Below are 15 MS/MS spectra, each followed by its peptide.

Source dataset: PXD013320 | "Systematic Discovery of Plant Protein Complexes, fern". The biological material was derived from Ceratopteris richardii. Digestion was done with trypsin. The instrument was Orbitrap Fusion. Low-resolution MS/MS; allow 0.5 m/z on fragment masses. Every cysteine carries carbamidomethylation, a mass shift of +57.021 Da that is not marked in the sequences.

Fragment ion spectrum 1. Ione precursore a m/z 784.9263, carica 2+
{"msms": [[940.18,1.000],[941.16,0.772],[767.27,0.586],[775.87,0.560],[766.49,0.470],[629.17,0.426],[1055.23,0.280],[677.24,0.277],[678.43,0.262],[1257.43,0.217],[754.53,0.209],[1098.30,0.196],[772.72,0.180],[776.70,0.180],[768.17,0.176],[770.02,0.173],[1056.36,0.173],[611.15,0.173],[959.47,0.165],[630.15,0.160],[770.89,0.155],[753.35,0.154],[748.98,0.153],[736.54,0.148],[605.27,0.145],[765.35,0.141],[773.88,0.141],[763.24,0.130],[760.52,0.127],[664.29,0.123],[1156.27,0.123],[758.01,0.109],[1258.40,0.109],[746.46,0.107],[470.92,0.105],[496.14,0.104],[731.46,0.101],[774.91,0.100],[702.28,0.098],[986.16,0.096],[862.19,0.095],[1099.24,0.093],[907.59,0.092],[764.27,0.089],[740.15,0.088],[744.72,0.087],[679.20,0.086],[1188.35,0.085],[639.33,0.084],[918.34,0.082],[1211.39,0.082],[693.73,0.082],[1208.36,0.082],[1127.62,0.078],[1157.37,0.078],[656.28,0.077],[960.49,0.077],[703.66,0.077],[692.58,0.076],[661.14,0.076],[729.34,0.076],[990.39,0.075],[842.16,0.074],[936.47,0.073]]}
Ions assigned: {"940.18": "y9+", "1055.23": "y10+", "1156.27": "y11+", "1257.43": "y12+", "629.17": "b6+", "729.34": "y7-NH3+", "496.14": "b5-H2O+", "611.15": "b6-H2O+", "775.87": "p-H2O++", "630.15": "b6+ 13C", "1056.36": "y10+ 13C", "1157.37": "y11+ 13C", "1258.40": "y12+ 13C"}
Proposed peptide: VLVTTDPPAAAWATR, 90%

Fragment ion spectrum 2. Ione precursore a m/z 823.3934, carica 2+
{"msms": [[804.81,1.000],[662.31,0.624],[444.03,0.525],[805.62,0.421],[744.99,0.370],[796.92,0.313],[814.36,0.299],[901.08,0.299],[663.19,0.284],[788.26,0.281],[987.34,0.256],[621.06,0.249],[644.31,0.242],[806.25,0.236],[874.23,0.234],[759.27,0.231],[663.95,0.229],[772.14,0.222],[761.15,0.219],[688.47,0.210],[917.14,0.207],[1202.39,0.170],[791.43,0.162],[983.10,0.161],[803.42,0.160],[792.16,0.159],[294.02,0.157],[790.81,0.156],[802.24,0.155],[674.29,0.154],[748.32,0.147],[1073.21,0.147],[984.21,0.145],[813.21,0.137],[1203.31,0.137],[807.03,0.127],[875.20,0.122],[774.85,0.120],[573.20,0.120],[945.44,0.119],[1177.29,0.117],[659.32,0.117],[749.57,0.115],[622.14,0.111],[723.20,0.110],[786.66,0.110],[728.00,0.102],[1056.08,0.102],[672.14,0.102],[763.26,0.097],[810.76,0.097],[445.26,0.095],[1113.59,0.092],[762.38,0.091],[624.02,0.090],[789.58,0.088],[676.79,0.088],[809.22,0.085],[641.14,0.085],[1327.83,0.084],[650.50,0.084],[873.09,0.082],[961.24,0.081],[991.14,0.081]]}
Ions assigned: {"444.03": "y4+", "573.20": "y5+", "744.99": "y7+", "874.23": "y8+", "987.34": "y9+", "723.20": "y13++", "772.14": "b7+", "1073.21": "b10+", "1202.39": "b11+", "641.14": "b6-H2O+", "814.36": "p-H2O++", "875.20": "y8+ 13C", "1203.31": "b11+ 13C"}
Proposed peptide: VTEEAEIETAEPAEK, 99%

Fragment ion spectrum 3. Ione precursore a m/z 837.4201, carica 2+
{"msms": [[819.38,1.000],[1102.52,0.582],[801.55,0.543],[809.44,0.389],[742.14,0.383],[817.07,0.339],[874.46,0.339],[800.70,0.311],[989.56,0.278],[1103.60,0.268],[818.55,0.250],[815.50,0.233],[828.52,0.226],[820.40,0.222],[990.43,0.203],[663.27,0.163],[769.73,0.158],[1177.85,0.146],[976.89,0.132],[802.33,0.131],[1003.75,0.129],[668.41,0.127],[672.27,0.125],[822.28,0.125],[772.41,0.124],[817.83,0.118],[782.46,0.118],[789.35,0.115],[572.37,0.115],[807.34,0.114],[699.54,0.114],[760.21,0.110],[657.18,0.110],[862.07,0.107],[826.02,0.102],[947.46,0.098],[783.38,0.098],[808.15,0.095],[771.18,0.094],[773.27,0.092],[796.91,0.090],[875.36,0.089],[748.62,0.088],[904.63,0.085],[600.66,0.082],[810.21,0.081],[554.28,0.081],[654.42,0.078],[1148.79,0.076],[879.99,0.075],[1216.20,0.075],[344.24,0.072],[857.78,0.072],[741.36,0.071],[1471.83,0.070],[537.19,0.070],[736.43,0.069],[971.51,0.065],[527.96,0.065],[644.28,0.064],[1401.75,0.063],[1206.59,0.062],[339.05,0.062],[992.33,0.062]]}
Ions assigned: {"817.07": "y8+", "874.46": "y9+", "989.56": "y10+", "1102.52": "y11+", "572.37": "b6+", "800.70": "b8+", "971.51": "y10-H2O+", "554.28": "b6-H2O+", "668.41": "b7-NH3+", "782.46": "b8-H2O+", "772.41": "a8+", "828.52": "p-H2O++", "875.36": "y9+ 13C", "990.43": "y10+ 13C", "1103.60": "y11+ 13C"}
Proposed peptide: SNLASVIDGPSTVNDGK, 90%

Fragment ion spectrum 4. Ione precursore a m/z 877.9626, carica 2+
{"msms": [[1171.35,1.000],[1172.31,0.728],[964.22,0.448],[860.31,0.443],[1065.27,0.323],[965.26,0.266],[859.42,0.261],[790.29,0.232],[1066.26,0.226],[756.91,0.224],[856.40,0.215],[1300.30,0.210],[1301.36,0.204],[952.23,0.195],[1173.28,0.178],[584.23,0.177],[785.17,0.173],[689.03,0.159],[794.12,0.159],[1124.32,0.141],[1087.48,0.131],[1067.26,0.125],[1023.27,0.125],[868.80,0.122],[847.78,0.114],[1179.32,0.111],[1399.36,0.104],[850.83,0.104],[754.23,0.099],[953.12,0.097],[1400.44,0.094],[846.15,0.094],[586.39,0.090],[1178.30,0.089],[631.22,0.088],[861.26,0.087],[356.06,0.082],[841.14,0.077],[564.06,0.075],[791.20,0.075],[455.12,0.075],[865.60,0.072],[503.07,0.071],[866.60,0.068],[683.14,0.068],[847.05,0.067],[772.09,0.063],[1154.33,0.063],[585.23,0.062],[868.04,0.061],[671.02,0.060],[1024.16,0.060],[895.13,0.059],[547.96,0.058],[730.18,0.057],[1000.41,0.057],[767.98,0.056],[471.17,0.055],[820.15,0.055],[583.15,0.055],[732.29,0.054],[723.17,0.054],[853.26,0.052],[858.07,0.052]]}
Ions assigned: {"503.07": "y4+", "730.18": "y6+", "1171.35": "y10+", "586.39": "y10++", "1300.30": "y11+", "1399.36": "y12+", "756.91": "y13++", "356.06": "b3+", "455.12": "b4+", "584.23": "b5+", "1154.33": "y10-NH3+", "868.80": "p-H2O++", "585.23": "b5+ 13C", "1172.31": "y10+ 13C", "1301.36": "y11+ 13C", "1400.44": "y12+ 13C"}
Proposed peptide: LEIVEPETNNLIENK, 90%

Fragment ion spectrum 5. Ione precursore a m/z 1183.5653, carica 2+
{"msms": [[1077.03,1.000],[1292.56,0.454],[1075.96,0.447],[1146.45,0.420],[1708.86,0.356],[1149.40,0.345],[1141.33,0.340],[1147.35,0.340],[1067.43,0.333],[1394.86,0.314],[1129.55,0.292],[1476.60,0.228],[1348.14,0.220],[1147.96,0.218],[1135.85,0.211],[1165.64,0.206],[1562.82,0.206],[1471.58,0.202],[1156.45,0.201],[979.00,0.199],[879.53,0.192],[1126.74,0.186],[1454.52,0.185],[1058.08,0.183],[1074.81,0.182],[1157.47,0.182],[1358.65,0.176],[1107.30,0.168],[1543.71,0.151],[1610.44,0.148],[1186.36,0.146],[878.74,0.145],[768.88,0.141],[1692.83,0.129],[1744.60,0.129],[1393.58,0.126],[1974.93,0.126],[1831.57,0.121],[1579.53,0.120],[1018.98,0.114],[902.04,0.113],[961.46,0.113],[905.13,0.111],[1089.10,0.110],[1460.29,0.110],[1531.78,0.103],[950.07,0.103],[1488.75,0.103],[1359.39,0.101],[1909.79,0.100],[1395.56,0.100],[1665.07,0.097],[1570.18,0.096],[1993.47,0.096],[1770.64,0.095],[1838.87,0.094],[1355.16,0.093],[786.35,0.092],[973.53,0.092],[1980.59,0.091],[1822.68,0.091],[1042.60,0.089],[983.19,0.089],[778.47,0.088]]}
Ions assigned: {"878.74": "y8+", "1292.56": "y12+", "1393.58": "y13+", "1708.86": "y16+", "1075.96": "y20++", "1488.75": "b15+", "1562.82": "y15-NH3+", "973.53": "b10+ or y9-H2O+"}
Proposed peptide: GSAPESEEGETTEALTTSVVFPK, 90%

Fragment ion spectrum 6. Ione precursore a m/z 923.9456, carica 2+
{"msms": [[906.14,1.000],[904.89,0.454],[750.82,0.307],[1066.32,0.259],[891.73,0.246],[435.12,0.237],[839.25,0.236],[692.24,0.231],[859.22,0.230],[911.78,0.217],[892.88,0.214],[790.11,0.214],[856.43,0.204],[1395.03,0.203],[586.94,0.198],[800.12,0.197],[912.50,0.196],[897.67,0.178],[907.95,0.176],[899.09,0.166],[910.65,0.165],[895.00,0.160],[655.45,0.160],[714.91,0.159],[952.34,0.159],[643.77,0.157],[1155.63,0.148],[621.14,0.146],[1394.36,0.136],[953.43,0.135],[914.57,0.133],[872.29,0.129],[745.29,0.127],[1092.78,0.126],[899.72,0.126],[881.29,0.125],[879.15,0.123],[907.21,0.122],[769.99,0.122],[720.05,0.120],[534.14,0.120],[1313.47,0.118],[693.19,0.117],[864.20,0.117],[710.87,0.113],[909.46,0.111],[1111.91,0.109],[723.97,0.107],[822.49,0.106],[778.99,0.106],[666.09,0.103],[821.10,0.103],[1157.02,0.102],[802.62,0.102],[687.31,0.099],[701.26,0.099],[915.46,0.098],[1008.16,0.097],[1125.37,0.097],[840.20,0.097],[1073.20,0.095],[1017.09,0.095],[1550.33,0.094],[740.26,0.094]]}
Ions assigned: {"435.12": "y3+", "534.14": "y4+", "621.14": "y5+", "692.24": "y6+", "839.25": "y7+", "952.34": "y8+", "1008.16": "b9+", "1313.47": "b12+", "693.19": "y6+ 13C", "840.20": "y7+ 13C"}
Proposed peptide: YSTEDADILFASVPYR, 90%

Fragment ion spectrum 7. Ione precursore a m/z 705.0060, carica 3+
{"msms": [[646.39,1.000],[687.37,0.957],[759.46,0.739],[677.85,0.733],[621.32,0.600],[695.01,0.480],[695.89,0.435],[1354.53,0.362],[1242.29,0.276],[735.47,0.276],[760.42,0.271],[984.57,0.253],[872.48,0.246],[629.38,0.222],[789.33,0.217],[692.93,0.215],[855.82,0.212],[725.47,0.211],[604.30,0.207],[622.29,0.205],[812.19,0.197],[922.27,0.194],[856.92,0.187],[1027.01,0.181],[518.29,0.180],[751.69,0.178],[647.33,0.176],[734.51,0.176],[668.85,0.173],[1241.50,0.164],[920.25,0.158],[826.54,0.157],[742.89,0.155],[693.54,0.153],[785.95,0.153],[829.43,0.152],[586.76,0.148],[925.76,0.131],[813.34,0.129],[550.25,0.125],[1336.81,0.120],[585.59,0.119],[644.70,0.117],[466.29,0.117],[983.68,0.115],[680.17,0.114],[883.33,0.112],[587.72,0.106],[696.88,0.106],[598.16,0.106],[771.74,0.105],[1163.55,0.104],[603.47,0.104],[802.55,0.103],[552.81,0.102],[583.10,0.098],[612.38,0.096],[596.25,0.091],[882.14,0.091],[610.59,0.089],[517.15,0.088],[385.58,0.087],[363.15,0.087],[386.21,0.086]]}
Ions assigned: {"518.29": "y4+", "646.39": "y5+", "759.46": "y6+", "872.48": "y7+", "586.76": "y10++", "695.01": "y12++", "751.69": "y13++", "612.38": "b5+", "725.47": "b6+", "1241.50": "b11+", "621.32": "b11++", "1354.53": "b12+", "677.85": "b12++", "734.51": "b13++", "920.25": "b16++", "386.21": "y3-NH3+", "629.38": "y5-NH3+", "466.29": "b4-H2O+", "647.33": "y5+ 13C", "760.42": "y6+ 13C"}
Proposed peptide: EPQEQLSENDALIQDQQK, 90%

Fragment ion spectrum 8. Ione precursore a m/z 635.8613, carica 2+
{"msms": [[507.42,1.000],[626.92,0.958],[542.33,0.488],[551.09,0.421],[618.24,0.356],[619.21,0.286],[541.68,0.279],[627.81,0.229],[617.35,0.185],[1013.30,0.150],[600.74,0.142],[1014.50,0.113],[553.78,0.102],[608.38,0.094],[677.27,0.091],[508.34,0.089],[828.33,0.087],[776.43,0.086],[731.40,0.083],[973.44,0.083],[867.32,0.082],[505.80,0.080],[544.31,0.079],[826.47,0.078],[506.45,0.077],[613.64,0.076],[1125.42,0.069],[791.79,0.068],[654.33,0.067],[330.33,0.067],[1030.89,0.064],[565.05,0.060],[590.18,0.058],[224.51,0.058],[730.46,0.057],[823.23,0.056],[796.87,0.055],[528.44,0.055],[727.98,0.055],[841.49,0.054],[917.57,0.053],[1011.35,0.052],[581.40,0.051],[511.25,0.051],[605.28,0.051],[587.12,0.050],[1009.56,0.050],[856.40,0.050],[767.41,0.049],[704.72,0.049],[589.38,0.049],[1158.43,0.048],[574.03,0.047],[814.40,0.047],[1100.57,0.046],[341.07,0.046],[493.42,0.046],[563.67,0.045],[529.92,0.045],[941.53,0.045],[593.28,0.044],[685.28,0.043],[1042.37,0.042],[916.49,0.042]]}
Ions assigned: {"617.35": "y6+", "730.46": "y7+", "916.49": "y8+", "1013.30": "y9+", "507.42": "y9++", "1100.57": "y10+", "551.09": "y10++", "654.33": "b6+", "626.92": "p-H2O++"}
Proposed peptide: IGSPWLSNAVVK, 99%

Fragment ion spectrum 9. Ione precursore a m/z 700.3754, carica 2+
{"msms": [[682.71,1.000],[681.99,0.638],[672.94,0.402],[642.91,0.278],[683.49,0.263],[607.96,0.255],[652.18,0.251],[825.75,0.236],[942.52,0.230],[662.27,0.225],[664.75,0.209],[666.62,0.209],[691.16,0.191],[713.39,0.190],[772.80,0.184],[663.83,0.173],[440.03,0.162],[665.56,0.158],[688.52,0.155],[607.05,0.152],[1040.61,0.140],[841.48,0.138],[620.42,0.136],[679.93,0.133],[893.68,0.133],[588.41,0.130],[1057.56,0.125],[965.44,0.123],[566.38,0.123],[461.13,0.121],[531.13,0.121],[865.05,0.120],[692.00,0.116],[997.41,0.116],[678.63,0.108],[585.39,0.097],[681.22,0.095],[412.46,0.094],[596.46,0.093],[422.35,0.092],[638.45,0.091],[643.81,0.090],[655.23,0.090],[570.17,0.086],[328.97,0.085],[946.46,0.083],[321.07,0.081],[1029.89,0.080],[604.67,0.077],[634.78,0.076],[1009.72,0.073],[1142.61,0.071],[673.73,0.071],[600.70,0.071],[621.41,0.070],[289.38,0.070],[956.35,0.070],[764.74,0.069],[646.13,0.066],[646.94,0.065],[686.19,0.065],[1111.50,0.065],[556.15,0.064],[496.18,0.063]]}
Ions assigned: {"289.38": "y3+", "713.39": "y7+", "841.48": "y8+", "942.52": "y9+", "1057.56": "y10+", "642.91": "y13++", "1111.50": "b11+", "440.03": "b5-H2O+", "531.13": "a6+"}
Proposed peptide: DAGVDTKPVLDAAK, 99%

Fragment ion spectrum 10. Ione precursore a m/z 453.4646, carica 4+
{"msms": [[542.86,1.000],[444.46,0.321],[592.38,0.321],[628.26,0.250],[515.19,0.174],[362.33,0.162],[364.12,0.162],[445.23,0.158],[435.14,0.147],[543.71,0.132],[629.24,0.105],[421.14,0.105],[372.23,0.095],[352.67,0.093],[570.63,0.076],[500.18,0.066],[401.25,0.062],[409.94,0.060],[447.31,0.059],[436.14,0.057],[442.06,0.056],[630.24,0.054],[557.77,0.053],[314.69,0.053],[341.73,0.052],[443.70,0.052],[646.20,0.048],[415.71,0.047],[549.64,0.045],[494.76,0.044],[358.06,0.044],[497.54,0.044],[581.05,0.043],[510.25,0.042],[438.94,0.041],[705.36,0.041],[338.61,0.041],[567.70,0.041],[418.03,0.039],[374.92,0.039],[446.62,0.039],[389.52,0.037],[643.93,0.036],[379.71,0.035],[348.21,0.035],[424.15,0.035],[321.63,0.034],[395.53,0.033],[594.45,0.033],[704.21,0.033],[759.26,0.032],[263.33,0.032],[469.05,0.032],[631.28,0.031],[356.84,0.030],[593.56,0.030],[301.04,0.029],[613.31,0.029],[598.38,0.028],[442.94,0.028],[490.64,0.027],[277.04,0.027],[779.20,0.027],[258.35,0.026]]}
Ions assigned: {"542.86": "y8++", "362.33": "y8+++", "592.38": "y9++", "401.25": "b4+", "515.19": "b5+", "628.26": "b6+", "364.12": "b7++", "629.24": "b6+ 13C"}
Proposed peptide: TPDSNIVYDEHVHER, 90%

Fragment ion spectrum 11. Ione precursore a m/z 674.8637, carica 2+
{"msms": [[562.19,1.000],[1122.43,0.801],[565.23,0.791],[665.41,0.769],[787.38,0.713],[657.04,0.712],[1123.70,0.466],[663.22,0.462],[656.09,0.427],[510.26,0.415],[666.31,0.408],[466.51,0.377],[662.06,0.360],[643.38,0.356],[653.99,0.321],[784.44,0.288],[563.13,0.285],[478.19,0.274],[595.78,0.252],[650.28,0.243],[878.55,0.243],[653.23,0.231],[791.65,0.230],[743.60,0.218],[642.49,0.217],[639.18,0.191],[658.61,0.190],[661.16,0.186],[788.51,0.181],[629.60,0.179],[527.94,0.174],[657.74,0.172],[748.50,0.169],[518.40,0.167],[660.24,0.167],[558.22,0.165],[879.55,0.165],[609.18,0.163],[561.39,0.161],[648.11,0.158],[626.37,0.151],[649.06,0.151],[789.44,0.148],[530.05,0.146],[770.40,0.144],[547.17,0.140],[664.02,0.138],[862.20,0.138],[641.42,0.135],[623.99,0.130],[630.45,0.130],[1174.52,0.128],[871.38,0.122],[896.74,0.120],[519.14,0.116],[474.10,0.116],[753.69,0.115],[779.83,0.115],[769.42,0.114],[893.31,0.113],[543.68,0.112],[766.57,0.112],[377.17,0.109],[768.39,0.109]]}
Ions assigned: {"377.17": "y3+", "478.19": "y4+", "565.23": "y5+", "878.55": "y8+", "1122.43": "y10+", "562.19": "y10++", "558.22": "b5+", "784.44": "b7+", "871.38": "b8+", "653.23": "b6-H2O+", "665.41": "p-H2O++", "879.55": "y8+ 13C"}
Proposed peptide: LIDESLLSTTEK, 99%

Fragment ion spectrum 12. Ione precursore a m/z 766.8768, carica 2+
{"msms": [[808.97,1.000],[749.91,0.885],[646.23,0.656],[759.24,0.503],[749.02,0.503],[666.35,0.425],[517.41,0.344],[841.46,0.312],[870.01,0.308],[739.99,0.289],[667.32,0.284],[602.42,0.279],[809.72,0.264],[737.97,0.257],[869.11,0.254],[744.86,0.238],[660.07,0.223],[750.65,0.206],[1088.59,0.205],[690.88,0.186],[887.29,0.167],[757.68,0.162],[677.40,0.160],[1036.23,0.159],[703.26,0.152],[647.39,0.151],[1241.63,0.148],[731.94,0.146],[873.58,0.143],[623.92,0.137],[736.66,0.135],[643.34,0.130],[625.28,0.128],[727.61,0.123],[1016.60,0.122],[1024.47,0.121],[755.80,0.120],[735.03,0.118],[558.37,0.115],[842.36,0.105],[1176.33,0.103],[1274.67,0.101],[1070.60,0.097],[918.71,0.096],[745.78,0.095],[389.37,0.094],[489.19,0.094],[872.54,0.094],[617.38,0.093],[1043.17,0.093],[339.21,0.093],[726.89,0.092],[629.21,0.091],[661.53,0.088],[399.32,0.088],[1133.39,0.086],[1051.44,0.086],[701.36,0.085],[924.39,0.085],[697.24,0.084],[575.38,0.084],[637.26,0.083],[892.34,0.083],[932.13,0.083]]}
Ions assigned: {"389.37": "y3+", "517.41": "y4+", "646.23": "y5+", "759.24": "y6+", "872.54": "y7+", "1088.59": "y9+", "1274.67": "y11+", "887.29": "b8+", "757.68": "p-H2O++", "647.39": "y5+ 13C"}
Proposed peptide: EEDADTLIEQLTR, 99%

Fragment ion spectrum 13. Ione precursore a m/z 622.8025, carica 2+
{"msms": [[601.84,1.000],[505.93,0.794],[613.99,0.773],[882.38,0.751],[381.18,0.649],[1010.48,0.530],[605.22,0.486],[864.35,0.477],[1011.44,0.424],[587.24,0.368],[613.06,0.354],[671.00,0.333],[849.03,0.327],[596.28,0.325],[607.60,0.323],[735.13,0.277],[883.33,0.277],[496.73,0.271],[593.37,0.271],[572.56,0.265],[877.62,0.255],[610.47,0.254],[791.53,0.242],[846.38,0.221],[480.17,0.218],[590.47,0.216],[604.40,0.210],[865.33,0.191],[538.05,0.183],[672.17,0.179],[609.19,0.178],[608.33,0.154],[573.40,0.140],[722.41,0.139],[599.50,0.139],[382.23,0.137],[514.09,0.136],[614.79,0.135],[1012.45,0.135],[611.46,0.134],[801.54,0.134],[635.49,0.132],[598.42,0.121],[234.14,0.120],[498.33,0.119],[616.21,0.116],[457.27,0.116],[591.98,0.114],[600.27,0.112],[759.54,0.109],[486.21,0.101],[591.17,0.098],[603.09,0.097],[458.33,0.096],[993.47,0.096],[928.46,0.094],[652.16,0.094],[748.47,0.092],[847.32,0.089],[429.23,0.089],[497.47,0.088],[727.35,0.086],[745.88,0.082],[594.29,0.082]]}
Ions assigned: {"234.14": "y2+", "381.18": "y3+", "480.17": "y4+", "593.37": "y5+", "722.41": "y6+", "882.38": "y7+", "1010.48": "y8+", "505.93": "y8++", "652.16": "b5+", "864.35": "b7+", "846.38": "b7-H2O+", "993.47": "y8-NH3+ or b8-H2O+", "613.99": "p-H2O++", "382.23": "y3+ 13C", "594.29": "y5+ 13C", "865.33": "b7+ 13C", "883.33": "y7+ 13C"}
Proposed peptide: SFQCELVFSK, 99%

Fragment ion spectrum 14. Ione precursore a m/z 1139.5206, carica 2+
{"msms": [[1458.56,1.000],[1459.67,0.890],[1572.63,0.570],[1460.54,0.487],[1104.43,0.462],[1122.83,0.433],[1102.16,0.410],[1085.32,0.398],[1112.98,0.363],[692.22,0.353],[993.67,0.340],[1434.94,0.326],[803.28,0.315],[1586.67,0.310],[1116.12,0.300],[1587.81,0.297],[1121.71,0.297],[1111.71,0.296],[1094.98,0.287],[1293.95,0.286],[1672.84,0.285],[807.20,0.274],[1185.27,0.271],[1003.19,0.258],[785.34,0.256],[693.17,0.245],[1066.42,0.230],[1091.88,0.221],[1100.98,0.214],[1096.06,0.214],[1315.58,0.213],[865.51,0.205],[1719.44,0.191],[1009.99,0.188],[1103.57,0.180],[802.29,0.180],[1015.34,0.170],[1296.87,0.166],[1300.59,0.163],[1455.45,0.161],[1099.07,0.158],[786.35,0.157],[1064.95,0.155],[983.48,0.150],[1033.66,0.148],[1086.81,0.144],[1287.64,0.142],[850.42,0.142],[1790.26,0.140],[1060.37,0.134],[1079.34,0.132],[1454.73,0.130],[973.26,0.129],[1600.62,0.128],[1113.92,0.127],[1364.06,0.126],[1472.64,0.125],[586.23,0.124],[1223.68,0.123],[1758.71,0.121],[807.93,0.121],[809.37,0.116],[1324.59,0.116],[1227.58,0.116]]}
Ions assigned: {"692.22": "y6+", "807.20": "y7+", "993.67": "y8+", "1227.58": "y10+", "1458.56": "y13+", "1672.84": "y15+", "1586.67": "b14+", "802.29": "b7-H2O+", "803.28": "b7-NH3+", "1459.67": "y13+ 13C", "1587.81": "b14+ 13C"}
Proposed peptide: NENTFTIGSSYAWDPM(+15.99)TTVK, 90%

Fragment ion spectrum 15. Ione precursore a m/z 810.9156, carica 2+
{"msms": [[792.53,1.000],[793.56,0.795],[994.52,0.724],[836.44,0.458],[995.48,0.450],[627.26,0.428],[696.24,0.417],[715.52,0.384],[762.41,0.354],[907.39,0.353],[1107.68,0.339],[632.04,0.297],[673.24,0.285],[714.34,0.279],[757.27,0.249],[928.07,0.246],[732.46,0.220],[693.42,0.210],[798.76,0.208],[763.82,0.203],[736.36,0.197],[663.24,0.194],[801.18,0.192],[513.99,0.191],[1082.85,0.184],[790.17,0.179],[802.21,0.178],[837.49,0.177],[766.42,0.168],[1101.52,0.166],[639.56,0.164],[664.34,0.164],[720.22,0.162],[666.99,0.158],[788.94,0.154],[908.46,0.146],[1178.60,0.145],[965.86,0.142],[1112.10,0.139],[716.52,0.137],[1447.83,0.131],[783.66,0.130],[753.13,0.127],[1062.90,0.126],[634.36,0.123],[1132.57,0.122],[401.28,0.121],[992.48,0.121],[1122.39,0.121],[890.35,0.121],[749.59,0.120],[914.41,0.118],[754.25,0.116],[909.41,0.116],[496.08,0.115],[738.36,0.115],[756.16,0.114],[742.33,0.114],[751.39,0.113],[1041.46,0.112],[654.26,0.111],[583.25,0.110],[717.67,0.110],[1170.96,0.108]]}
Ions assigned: {"836.44": "y6+", "907.39": "y7+", "994.52": "y8+", "1107.68": "y9+", "1178.60": "y10+", "513.99": "b5+", "627.26": "b6+", "714.34": "b7+", "914.41": "b9+", "496.08": "b5-H2O+", "696.24": "b7-H2O+", "837.49": "y6+ 13C", "908.46": "y7+ 13C", "995.48": "y8+ 13C"}
Proposed peptide: EALEAISAEQQYLR, 99%